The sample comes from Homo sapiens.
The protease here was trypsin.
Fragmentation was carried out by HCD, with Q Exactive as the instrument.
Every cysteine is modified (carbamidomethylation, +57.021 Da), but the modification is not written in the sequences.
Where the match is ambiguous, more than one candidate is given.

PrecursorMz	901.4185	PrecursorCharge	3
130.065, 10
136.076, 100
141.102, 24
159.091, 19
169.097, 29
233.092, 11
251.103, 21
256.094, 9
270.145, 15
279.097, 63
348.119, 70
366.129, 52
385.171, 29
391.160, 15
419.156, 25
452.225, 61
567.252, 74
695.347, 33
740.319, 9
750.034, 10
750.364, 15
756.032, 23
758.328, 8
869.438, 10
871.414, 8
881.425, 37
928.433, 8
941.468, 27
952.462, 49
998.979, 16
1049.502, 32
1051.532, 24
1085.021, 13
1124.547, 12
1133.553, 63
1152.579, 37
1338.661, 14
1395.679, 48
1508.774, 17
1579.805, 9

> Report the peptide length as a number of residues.
25 residues in total.

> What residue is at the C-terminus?
R = arginine.

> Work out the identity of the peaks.
452.225,y3+
567.252,y4+
695.347,y5+
881.425,y6+
952.462,y7+
1051.532,y8+
1152.579,y9+
1338.661,y10+
1395.679,y11+
1508.774,y12+
1579.805,y13+
869.438,y15++
941.468,y17++
998.979,y18++
1049.502,y19++
1085.021,y20++
1133.553,y21++
279.097,b2+
366.129,b3+
1124.547,y21-H2O++
348.119,b3-H2O+
419.156,b4-H2O+
251.103,a2+
141.102,int. AP-CO
169.097,int. AP
270.145,int. PAT
385.171,int. PATD
136.076,Imm-Y
159.091,Imm-W

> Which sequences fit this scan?
1. YDSAPATDGSGTALGWTVAWKN[+0.9840]NYR [very likely, 95%]
2. YDSAPATDGSGTALGWTVAWKNN[+0.9840]YR [long shot, 5%]